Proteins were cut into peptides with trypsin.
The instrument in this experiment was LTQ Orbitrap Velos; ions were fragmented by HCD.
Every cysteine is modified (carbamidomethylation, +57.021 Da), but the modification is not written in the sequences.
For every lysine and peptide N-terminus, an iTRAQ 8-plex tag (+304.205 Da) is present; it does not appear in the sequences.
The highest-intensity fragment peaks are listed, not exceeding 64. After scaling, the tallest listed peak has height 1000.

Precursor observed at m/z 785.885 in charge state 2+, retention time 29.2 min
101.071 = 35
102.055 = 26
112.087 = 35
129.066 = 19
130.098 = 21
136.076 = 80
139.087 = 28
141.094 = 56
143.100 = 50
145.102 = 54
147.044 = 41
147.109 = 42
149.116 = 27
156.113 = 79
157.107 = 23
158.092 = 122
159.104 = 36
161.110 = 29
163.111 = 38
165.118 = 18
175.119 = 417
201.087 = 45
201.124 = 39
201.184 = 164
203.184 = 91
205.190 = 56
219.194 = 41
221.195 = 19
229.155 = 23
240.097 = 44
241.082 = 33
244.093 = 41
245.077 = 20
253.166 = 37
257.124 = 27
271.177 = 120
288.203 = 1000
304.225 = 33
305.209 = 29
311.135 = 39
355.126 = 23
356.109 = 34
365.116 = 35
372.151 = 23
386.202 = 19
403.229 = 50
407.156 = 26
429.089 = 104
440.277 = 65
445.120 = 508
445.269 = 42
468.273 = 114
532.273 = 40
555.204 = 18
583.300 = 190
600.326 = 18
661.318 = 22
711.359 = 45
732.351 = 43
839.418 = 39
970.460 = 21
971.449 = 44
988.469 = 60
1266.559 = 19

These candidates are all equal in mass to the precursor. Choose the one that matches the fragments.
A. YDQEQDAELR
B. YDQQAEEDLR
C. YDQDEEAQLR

B fits best. Series b and y, matched ions: 6 for A, 11 for B and 6 for C.

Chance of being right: 0.99
Matched peaks: imm. Q = 101.071 | imm. E = 102.055 | imm. R-NH3 = 112.087 | imm. Y = 136.076 | y1-H2O = 157.107 | y1-NH3 = 158.092 | y1 = 175.119 | internal AE = 201.087 | internal DQ = 244.093 | internal ED = 245.077 | internal QQ = 257.124 | y2-NH3 = 271.177 | y2 = 288.203 | intact tag = 305.209 | internal DQQ = 372.151 | y3-NH3 = 386.202 | y3 = 403.229 | a1 = 440.277 | b1 = 468.273 | y4 = 532.273 | b2 = 583.300 | y5 = 661.318 | b3 = 711.359 | y6 = 732.351 | b4 = 839.418 | y8-H2O = 970.460 | y8-NH3 = 971.449 | y8 = 988.469